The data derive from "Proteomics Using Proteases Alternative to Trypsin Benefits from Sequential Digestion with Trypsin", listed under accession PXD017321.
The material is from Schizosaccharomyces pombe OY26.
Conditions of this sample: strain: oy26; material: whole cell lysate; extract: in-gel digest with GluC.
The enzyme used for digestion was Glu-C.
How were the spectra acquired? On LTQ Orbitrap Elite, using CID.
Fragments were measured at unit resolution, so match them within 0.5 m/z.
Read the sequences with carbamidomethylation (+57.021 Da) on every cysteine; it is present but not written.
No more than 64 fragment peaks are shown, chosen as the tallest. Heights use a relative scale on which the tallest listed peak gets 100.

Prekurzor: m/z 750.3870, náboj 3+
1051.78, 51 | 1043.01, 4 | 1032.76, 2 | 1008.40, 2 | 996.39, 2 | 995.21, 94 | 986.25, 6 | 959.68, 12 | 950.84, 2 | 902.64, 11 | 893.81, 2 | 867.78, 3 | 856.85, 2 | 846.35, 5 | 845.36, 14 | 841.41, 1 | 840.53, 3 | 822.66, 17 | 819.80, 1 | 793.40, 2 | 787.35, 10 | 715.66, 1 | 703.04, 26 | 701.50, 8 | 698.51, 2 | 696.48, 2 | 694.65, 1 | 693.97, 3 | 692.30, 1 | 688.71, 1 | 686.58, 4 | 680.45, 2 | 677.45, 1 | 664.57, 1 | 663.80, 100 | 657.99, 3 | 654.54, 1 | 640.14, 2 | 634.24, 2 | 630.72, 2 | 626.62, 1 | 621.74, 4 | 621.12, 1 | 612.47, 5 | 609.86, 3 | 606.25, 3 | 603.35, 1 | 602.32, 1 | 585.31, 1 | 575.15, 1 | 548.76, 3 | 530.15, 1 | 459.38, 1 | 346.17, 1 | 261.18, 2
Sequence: LASKLVLDGKTDYPAACNAIE
ID confidence: very high
Molecular formula: C98H161N25O33S | Precursor mass error: -0.8 ppm | Intensity explained: 86% | Cleavages seen: 10 of 20 | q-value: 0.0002 | Source protein: Probable gamma-glutamyl phosphate reductase (pro1, Q9UT44) | Position in protein: 241-261 | Observed mass: 2248.139 Da | Order not fixed by the main ion series: L1-V6, L7-D8, G9-D12, P14-A15
Annotated peaks: 548.76 = b16+++; 606.25 = y5; 612.47 = b6; 621.74 = b12++; 663.80 = b19+++; 693.97 = b13-H2O++; 701.50 = b20+++; 703.04 = b13++; 787.35 = b15++; 822.66 = b16++; 840.53 = b8; 841.41 = b8 isotope; 845.36 = y8; 846.35 = y8 isotope; 902.64 = b17++; 959.68 = b18++; 986.25 = b19-H2O++; 995.21 = b19++; 1051.78 = b20++